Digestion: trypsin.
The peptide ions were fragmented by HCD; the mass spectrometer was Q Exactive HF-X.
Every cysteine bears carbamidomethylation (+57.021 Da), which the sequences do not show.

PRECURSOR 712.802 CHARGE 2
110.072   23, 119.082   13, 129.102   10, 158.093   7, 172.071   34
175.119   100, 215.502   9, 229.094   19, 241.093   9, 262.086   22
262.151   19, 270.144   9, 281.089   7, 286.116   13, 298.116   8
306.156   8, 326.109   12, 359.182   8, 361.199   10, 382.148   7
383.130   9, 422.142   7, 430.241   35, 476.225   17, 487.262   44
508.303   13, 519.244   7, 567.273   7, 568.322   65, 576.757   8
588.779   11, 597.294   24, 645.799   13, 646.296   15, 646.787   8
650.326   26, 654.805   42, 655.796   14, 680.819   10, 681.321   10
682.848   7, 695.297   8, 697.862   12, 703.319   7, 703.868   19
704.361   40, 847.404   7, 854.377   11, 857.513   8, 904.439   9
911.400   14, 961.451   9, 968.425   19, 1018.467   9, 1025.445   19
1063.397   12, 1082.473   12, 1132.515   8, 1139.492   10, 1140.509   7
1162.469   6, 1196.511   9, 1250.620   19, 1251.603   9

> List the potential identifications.
1. NGGGGGGGGGM[Oxidation]YGPASR - almost certain, 99%

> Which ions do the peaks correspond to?
158.093,y1-NH3
172.071,b2
175.119,y1
229.094,b3
262.086,int(GGM[Oxidation])
262.151,y2
286.116,b4
326.109,b5-NH3
382.148,b6-H2O
383.130,b6-NH3
430.241,y4
487.262,y5
650.326,y6
847.404,y9-CH4SO
854.377,y8
911.400,y9
961.451,y11-CH4SO
968.425,y10
1018.467,y12-CH4SO
1025.445,y11
1082.473,y12
1132.515,y14-CH4SO
1139.492,y13
1196.511,y14

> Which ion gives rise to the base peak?
For m/z 175.119, the assignment is y1: the last residue (R), charge 1+.

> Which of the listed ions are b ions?
b2, b3 and b4.

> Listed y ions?
y1, y2, y4, y5, y6, y8, y9, y10, y11, y12, y13 and y14.

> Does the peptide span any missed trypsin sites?
There are none.